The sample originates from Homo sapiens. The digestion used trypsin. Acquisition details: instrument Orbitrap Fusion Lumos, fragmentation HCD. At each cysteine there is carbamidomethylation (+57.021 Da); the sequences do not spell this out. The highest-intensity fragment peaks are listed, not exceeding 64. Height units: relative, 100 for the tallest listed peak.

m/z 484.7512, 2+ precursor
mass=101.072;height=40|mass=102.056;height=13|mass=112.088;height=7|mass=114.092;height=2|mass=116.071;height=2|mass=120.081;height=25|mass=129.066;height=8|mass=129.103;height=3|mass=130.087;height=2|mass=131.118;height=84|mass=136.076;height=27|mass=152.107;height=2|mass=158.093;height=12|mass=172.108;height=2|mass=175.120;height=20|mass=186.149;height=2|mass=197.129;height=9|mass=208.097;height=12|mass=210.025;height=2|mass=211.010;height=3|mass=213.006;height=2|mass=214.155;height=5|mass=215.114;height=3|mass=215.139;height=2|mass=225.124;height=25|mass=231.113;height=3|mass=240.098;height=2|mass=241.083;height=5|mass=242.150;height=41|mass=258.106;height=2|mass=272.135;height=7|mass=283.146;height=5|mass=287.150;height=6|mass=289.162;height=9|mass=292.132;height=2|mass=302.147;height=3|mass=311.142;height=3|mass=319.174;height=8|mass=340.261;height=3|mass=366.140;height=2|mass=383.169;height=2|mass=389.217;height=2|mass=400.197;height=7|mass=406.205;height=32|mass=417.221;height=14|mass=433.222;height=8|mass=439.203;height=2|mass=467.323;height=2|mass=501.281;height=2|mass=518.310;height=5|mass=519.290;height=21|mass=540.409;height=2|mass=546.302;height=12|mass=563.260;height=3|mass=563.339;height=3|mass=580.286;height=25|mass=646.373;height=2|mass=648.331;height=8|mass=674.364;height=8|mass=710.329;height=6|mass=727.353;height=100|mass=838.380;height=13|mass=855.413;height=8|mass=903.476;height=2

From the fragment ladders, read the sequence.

With a charge of 2+, the precursor at m/z 484.7512 amounts to 967.488 Da as a neutral molecule.

y series from the C-terminal end, starting value H2O + H+ (19.018):
y1 175.120: +156.102 = R
y2 289.162: +114.042 = N
y3 417.221: +128.059 = Q
y4 580.286: +163.065 = Y
y5 727.353: +147.067 = F
y6 855.413: +128.060 = Q
Delta (MH+ - last y): 113.08 = L/I

b series, read from the N-terminus, beginning at a proton (1.007):
b2 242.150: +241.143 = perhaps L/I + Q (order unknown)
b3 389.217: +147.067 = F

So the match is LQFYQNR, and its mass works out to 967.488 Da. The steps do not tell L from I, so the letters chosen there are not shown by the ladders.

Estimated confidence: confident, 99%
Annotated peaks: [(727.353, "y5"), (242.150, "b2"), (101.072, "immonium Q"), (136.076, "immonium Y"), (225.124, "b2-NH3"), (580.286, "y4"), (120.081, "immonium F"), (175.120, "y1"), (417.221, "y3"), (838.380, "y6-NH3"), (158.093, "y1-NH3"), (289.162, "y2"), (855.413, "y6"), (400.197, "y3-NH3"), (272.135, "y2-NH3"), (112.088, "immonium R-NH3"), (710.329, "y5-NH3"), (283.146, "internal FY-CO"), (214.155, "a2"), (563.260, "y4-NH3"), (311.142, "internal FY"), (292.132, "internal YQ"), (389.217, "b3")]